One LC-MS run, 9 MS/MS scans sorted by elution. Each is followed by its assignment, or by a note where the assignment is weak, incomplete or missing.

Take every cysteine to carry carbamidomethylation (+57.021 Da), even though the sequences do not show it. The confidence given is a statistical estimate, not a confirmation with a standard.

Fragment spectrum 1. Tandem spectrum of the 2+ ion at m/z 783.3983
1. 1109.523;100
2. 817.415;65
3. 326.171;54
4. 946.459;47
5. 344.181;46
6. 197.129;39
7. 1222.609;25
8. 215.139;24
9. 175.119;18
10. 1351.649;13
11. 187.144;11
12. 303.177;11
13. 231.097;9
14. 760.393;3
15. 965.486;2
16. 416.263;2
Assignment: ITQ[+0.9840]IYEGTN[+0.9840]QIQR
Certainty: possible, 50%
Competing matches: ITQ[+0.9840]IYEGTNQ[+0.9840]IQR (possible, 45%)
The doubt is over which residue is modified.
Matched peaks for the leading candidate: 175.119 y1; 187.144 a2; 197.129 b2-H2O; 215.139 b2; 231.097 int. TQ[+0.9840]; 303.177 y2; 326.171 b3-H2O; 344.181 b3; 416.263 y3; 760.393 y6; 817.415 y7; 946.459 y8; 1109.523 y9; 1222.609 y10; 1351.649 y11

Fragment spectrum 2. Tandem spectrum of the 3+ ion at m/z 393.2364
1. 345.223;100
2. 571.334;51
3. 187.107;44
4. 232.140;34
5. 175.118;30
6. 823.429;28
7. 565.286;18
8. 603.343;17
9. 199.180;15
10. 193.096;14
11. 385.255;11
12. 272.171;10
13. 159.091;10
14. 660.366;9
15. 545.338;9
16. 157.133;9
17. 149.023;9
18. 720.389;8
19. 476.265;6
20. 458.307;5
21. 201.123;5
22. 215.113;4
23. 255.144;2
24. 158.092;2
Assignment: LLKYDSILGR
Certainty: confident, 99%
Competing matches: none in contention
Matched peaks: 158.092 y1-NH3; 175.118 y1; 199.180 a2; 201.123 int. SI; 215.113 y2-NH3; 232.140 y2; 345.223 y3; 458.307 y4; 476.265 y8++; 545.338 y5; 660.366 y6; 720.389 b6; 823.429 y7

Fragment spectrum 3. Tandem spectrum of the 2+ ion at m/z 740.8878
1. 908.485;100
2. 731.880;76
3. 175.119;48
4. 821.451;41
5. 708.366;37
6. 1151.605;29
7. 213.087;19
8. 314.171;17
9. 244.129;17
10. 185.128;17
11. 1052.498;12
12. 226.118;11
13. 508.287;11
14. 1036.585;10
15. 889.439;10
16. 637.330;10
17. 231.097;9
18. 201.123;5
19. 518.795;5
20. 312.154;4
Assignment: ETVN[+0.9840]KSLAEFVSR
Certainty: probable, 90%
Competing matches: none in contention
Matched peaks: 175.119 y1; 185.128 int. LA; 201.123 int. TV; 213.087 b2-H2O; 231.097 b2; 244.129 int. N[+0.9840]K; 312.154 b3-H2O; 314.171 int. LAE; 508.287 y4; 518.795 y9++; 637.330 y5; 708.366 y6; 731.880 precursor-H2O++; 821.451 y7; 908.485 y8; 1036.585 y9; 1151.605 y10

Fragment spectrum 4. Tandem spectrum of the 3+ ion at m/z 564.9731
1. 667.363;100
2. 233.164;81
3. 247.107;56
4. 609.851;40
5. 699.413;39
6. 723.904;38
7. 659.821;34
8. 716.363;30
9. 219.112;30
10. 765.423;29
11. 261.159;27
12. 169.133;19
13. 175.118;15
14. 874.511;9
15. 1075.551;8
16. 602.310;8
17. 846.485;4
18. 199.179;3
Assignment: FLVIMELYGHDINK via the M+1 peak
Certainty: unlikely, 25%
Competing matches: something unlisted (likely, 75%)
Matched peaks: 233.164 a2; 261.159 b2; 602.310 b10++; 659.821 b11++; 716.363 b12++; 846.485 b7

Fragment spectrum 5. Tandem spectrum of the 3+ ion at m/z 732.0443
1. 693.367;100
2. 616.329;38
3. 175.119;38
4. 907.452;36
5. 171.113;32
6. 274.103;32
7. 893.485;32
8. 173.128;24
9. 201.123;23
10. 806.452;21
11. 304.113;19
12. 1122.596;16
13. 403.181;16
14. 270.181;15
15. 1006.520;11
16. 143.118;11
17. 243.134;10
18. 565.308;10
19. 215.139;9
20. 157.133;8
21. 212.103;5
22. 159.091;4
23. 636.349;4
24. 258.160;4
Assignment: STDVVAAEAGGITQSIGAYQVR via the M+1 peak
Certainty: probable, 90%
Competing matches: none in contention
Matched peaks: 143.118 int. VA-CO; 171.113 int. VA; 173.128 int. SI-CO; 175.119 y1; 201.123 int. SI; 215.139 int. IT; 270.181 int. VVA; 304.113 b3; 403.181 b4; 565.308 y4; 636.349 y5; 693.367 y6; 806.452 y7; 893.485 y8; 1122.596 y10

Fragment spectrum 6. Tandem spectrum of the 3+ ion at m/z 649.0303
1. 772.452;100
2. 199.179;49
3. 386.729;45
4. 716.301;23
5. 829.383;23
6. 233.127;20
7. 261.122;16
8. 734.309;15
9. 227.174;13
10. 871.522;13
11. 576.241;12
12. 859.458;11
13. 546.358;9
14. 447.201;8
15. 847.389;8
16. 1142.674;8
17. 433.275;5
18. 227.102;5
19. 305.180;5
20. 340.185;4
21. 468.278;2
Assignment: LLPYWEGTIVPEIKTGK via the M+1 peak
Certainty: probable, 90%
Competing matches: none in contention
Matched peaks: 199.179 a2; 227.102 int. PE; 227.174 b2; 233.127 int. PY-CO; 261.122 int. PY; 305.180 y3; 340.185 int. PEI; 386.729 y7++; 433.275 y4; 447.201 int. PYW; 468.278 int. PEIK; 546.358 y5; 576.241 int. PYWE; 734.309 int. PYWEGT; 772.452 y7; 859.458 y15++; 871.522 y8; 1142.674 y11

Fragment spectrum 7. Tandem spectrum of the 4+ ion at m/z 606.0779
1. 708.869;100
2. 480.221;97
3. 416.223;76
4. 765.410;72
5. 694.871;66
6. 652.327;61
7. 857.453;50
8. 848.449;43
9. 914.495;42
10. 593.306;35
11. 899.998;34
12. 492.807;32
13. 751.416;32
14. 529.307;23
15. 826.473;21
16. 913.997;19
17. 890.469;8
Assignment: FFDRINRPEQLIPSLLSAM[+15.9949]R via the M+2 peak
Certainty: probable, 90%
Competing matches: none in contention
Matched peaks: 416.223 y4-CH4SO; 480.221 y4; 529.307 y5-CH4SO; 593.306 y5; 652.327 b10++; 708.869 b11++; 765.410 b12++; 826.473 y8-CH4SO; 848.449 b14-H2O++; 857.453 b14++; 890.469 y8; 913.997 b15++; 914.495 b15++ iso1

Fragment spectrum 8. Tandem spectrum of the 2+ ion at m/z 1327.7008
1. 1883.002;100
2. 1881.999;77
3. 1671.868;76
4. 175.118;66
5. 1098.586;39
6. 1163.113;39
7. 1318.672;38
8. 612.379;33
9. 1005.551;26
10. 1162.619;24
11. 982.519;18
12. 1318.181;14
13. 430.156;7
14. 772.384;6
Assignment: TLDAGADKPLPFLTDATEANPALGVR via the M+1 peak
Certainty: probable, 90%
Competing matches: none in contention
Matched peaks: 175.118 y1; 612.379 y6; 772.384 b8; 982.519 b10; 1005.551 y19++; 1098.586 y11; 1162.619 y23++; 1163.113 y23++ iso1; 1318.181 precursor-H2O++; 1318.672 precursor-NH3++; 1671.868 y16; 1881.999 y18; 1883.002 y18 iso1

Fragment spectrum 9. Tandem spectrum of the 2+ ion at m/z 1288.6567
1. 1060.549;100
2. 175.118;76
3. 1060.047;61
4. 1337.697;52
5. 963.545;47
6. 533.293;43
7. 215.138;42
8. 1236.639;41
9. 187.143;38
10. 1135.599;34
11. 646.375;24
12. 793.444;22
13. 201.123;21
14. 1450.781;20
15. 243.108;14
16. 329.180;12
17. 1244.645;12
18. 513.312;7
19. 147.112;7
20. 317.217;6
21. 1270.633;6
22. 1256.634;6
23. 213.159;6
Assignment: TLNQPDSQLQLTTGN[+0.9840]GLFLSEGLK via the M+1 peak
Certainty: possible, 40%
Competing matches: TLNQ[+0.9840]PDSQLQLTTGN[+0.9840]GLFLSEGLK (unlikely, 25%); TLNQPDSQ[+0.9840]LQLTTGN[+0.9840]GLFLSEGLK (unlikely, 10%); TLNQPDSQLQ[+0.9840]LTTGN[+0.9840]GLFLSEGLK (unlikely, 10%); something unlisted (unlikely, 15%)
Matched peaks for the leading candidate: 147.112 y1; 187.143 a2; 201.123 int. LS; 215.138 b2; 243.108 int. NQ; 317.217 y3; 329.180 b3; 533.293 y5; 646.375 y6; 793.444 y7; 963.545 y9; 1060.047 y20++; 1060.549 y20++ iso1; 1135.599 y11; 1236.639 y12; 1337.697 y13; 1450.781 y14

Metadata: Recorded for this sample: organism: Homo sapiens; material: dental calculus (ancient). Enzyme: trypsin. Measurements were performed with Q Exactive HF as the instrument.